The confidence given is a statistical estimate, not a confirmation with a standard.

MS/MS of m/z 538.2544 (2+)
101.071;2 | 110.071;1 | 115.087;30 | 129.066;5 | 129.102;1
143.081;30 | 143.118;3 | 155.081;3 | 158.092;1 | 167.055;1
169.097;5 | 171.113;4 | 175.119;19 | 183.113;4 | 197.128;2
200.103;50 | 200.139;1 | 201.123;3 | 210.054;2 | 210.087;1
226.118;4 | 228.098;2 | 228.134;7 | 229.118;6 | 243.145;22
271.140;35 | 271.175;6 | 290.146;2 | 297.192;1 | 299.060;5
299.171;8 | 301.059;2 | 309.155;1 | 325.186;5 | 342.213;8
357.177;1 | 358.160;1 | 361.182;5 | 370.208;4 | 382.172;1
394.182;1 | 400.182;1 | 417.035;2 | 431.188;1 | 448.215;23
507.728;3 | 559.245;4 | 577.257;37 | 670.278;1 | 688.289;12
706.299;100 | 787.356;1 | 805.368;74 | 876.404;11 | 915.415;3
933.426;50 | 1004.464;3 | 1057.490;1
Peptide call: AAGAVEESADR (0.99)
Mods: none
Molecular formula: C42H70N14O19
Theoretical neutral mass: 1074.4942 Da
Intensity explained: 91%
Cleavages seen: 10 of 10
Protein: NADH-quinone oxidoreductase subunit L (nuoL, A0A2K5APA1)
Protein positions: 15-25
Neutral mass: 1074.494 Da
Cleavage: one end was not made by the enzyme
Order taken from the database: none
Matched peaks: 175.119 is y1 +R | 290.146 is y2 +D | 361.182 is y3 +A | 448.215 is y4 +S | 577.257 is y5 +E | 706.299 is y6 +E | 805.368 is y7 +V | 876.404 is y8 +A | 933.426 is y9 +G | 1004.464 is y10 +A | 143.081 is b2 +AA | 200.103 is b3 +G | 271.140 is b4 +A | 370.208 is b5 +V | 158.092 is y1-NH3 | 431.188 is y4-NH3 | 559.245 is y5-H2O | 688.289 is y6-H2O | 787.356 is y7-H2O | 394.182 is y7-H2O++ | 915.415 is y9-H2O | 115.087 is a2 | 243.145 is a4 | 342.213 is a5 | 101.071 is int AG-CO | 129.066 is int AG | 143.118 is int AV-CO | 171.113 is int AV | 201.123 is int VE-CO | 228.134 is int GAV | 229.118 is int VE | 299.171 is int AGAV | 357.177 is int GAVE | 358.160 is int VEE

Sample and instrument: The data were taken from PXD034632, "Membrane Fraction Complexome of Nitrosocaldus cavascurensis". The sample under study is from Candidatus Nitrosocaldus cavascurensis. The sample: material: cell membrane fraction; medium: freshwater medium with 1 mM ammonium chloride and 1 mM pyruvate; setting: bioreactor batch culture at 68 °C, pH 7.0; extract: n-dodecyl-beta-D-maltoside solubilized membrane proteins, blue-native PAGE gel bands. Protein digestion was performed with trypsin. The instrument was Q Exactive HF. The software merged each recognised isotope cluster into one peak at charge 1.